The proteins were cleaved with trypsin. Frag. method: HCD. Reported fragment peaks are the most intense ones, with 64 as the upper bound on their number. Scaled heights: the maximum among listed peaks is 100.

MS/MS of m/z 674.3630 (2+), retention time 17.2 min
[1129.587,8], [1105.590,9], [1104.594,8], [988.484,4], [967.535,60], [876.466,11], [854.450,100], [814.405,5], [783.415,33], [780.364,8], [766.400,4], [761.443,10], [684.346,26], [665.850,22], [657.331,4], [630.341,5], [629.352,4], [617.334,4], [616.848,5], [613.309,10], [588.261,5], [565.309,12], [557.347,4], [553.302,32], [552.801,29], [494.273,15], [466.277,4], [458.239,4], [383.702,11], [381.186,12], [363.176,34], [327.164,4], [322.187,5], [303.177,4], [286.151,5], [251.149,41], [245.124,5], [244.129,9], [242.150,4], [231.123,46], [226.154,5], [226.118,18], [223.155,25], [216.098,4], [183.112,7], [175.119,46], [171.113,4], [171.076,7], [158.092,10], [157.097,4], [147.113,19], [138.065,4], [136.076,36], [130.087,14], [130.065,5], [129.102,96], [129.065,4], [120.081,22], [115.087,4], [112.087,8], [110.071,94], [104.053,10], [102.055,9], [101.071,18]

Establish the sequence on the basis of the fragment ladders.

With a charge of 2+, the precursor at m/z 674.3630 amounts to 1346.711 Da as a neutral molecule.

Here is the y series, read from the C-terminus and starting from water plus a proton (19.018):
y1 175.119: +156.101 = R
y2 303.177: +128.058 = Q
y4 613.309: +310.132 = tentatively F + Y, order unknown
y5 684.346: +71.037 = A
y6 783.415: +99.069 = V
y7 854.450: +71.035 = A
y8 967.535: +113.085 = L/I
y9 1104.594: +137.059 = H
Last y ion to MH+: 243.12 = tentatively D + K, or R + S, order unknown

The b series goes from the N-terminus, and its starting value is a proton (1.007):
b2 244.129: +243.122 = tentatively D + K, or R + S, order unknown
b3 381.186: +137.057 = H
b4 494.273: +113.087 = L/I
b5 565.309: +71.036 = A

These steps get as far as <gap 243.122>HLAVA<gap 310.132>QR, leaving the gaps open. L is written for L/I.

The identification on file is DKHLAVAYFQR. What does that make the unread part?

243.122 Da is DK, whose residues add up to 243.122.
310.132 Da is YF, whose residues add up to 310.132.
Peptide mass: 1346.710 Da (calculated).

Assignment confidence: 99%
Fragment annotation: immonium Q = 101.071, immonium H = 110.071, immonium R-NH3 = 112.087, immonium F = 120.081, immonium Y = 136.076, y1-NH3 = 158.092, internal-AV = 171.113, y1 = 175.119, internal-HL-CO = 223.155, b2-H2O = 226.118, internal-AVA = 242.150, b2 = 244.129, internal-HL = 251.149, y2-NH3 = 286.151, y2 = 303.177, internal-HLA = 322.187, b3-H2O = 363.176, b3 = 381.186, a4 = 466.277, b4 = 494.273, y9++ = 552.801, y9++ isotope = 553.302, b5 = 565.309, y4 = 613.309, y10++ = 616.848, prec-NH3++ = 665.850, y5 = 684.346, y6 = 783.415, y7 = 854.450, y8 = 967.535, y9 = 1104.594, y9 isotope = 1105.590